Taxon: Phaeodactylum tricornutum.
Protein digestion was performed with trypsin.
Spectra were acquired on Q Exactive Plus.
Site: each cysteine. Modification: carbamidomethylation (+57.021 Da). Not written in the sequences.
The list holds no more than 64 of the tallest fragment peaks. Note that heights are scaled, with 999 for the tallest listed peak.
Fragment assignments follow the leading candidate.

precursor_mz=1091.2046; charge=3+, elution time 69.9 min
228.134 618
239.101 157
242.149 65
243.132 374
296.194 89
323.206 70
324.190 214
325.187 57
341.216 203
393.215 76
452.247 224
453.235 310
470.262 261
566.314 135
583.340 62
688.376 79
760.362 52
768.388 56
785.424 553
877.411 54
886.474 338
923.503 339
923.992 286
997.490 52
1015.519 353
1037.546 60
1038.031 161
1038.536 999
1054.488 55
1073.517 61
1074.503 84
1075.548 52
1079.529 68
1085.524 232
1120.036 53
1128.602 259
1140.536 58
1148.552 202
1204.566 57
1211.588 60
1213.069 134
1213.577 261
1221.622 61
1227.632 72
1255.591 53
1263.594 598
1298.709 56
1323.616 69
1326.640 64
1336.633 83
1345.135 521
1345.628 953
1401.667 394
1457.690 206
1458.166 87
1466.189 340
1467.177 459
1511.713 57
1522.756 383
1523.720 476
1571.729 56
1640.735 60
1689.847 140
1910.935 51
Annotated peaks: y_7 (688.376); y_8 +P (785.424); y_8^2 (393.215); y_9 +T (886.474); y_10 +E (1015.519); y_11 +I (1128.602); y_13 +AV (1298.709); y_17^2 (923.503); y_22^2 (1213.069); y_23^2 +T (1263.594); y_24^2 +Y (1345.135); y_25^2 +L (1401.667); y_26^2 +E (1466.189); y_27^2 +I (1522.756); b_2 +QV (228.134); b_3 +I (341.216); b_4 +E (470.262); b_5 +L (583.340); b_10 (1148.552); y_8-NH3 (768.388); y_10-H2O (997.490); y_22-NH3^2 (1204.566); y_24-NH3^2 (1336.633); y_26-NH3^2 (1457.690); b_3-H2O (323.206); b_3-NH3 (324.190); b_4-H2O (452.247); b_4-NH3 (453.235); b_5-NH3 (566.314); b_9-H2O (1073.517); b_9-NH3 (1074.503); b_19-H2O^2 (1120.036); precursor-NH3^3 (1085.524); IE internal (243.132); y_22^2 13C (1213.577); y_24^2 13C (1345.628)
First choice: QVIELYTEDGM(+31.99)DRPFFAVIETPGSGNVVR (0.50); alternatively something else (0.50)
Measured neutral mass: 3270.592 Da